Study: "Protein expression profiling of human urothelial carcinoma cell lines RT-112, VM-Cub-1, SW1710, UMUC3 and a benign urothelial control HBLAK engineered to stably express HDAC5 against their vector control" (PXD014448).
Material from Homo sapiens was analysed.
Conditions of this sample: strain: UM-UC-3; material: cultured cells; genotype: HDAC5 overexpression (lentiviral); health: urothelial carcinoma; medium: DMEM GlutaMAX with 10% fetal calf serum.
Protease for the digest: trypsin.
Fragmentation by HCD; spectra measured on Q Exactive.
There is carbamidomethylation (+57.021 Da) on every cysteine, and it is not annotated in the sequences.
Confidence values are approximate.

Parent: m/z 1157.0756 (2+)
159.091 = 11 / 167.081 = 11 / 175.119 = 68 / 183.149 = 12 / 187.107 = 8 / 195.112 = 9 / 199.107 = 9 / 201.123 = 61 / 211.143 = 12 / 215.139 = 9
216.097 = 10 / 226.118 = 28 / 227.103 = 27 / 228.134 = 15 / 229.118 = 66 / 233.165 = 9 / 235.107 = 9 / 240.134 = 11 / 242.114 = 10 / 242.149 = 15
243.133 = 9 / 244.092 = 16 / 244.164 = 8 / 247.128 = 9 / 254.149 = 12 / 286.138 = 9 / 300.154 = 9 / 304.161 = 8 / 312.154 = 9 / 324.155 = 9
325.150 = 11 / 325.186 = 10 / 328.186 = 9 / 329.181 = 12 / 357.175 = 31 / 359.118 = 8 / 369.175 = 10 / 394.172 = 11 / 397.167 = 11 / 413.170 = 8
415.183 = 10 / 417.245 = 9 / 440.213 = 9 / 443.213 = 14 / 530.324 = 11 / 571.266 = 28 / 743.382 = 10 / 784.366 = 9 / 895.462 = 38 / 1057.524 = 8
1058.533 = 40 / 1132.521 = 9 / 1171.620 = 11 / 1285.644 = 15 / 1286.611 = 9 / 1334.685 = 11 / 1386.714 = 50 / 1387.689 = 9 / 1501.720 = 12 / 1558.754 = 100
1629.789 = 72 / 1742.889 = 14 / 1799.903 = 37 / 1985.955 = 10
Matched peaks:
  175.119 y1
  304.161 y2
  417.245 y3
  530.324 y4
  895.462 y7
  1058.533 y8
  1171.620 y9
  1285.644 y10
  1386.714 y11
  1501.720 y12
  1558.754 y13
  1629.789 y14
  1742.889 y15
  1799.903 y16
  1985.955 y18
  229.118 b2
  328.186 b3
  443.213 b4
  571.266 b6
  201.123 a2
  215.139 internal IE-CO
  216.097 internal TN
  228.134 internal NL
  242.149 internal AGL
  243.133 internal IE
  244.092 internal DAG
  286.138 internal VDA
  329.181 internal TNL
  357.175 internal DAGL
Best hit: DIVDAGLAGDTNLYYMALIER
Match confidence: very strong
PTMs: none
Monoisotopic mass: 2312.1358 Da
Share of listed intensity explained: 68%
Bond coverage: 17 of 20
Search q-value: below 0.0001
Source protein: THO complex subunit 5 (THOC5, Q13769)
Order taken from the database: D1-I2, Y15-A17